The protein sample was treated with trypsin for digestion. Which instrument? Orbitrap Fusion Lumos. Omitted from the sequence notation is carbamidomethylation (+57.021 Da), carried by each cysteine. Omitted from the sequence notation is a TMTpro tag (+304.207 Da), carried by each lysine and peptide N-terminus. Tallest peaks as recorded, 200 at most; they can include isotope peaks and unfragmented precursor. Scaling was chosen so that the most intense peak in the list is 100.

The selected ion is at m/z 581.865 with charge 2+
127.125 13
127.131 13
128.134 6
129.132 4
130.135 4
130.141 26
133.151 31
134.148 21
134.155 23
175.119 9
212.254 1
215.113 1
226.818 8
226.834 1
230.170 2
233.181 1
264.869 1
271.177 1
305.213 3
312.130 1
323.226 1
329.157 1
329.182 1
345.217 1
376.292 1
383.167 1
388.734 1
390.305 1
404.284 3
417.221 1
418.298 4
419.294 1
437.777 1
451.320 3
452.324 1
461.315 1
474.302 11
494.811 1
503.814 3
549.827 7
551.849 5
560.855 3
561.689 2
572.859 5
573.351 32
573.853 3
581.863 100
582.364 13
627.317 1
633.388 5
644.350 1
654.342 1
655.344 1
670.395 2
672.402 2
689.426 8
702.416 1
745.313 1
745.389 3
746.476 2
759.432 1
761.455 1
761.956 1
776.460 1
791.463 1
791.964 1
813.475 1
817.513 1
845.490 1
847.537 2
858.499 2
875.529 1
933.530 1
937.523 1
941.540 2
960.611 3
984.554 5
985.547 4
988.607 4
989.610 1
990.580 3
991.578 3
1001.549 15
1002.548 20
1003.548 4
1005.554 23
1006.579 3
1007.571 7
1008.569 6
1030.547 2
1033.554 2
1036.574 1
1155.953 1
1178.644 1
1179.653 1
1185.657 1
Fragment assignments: tag reporter (127.125), tag reporter (127.131), tag reporter (128.134), tag reporter (129.132), tag reporter (130.135), tag reporter (130.141), tag reporter (133.151), tag reporter (134.148), tag reporter (134.155), y1 (175.119), y2-NH3 (271.177), cleaved tag (305.213), b4++ (388.734), b1 (461.315), y4 (474.302), b6++ (494.811), precursor-H2O++ (572.859), precursor-NH3++ (573.351), precursor-NH3++ M+1 (573.853), precursor++ (581.863), precursor++ M+1 (582.364), b3-NH3 (672.402), b3 (689.426), y6 (702.416), b4-NH3 (759.432), b4 (776.460), a5 (847.537), b5-NH3 (858.499), b5 (875.529), a6 (960.611), b6 (988.607), b6 M+1 (989.610)
Peptide call: RLDSVLR
Match probability: 75%
Other possibilities: anything else 25%
Precursor neutral mass: 1161.715 Da
Apparently also in the isolation window: ITNLANGR, charge 2, m/z 581.85; its peaks: y4 (417.221), b3 (633.388), y6 (644.350), b4 (746.476), b5 (817.513)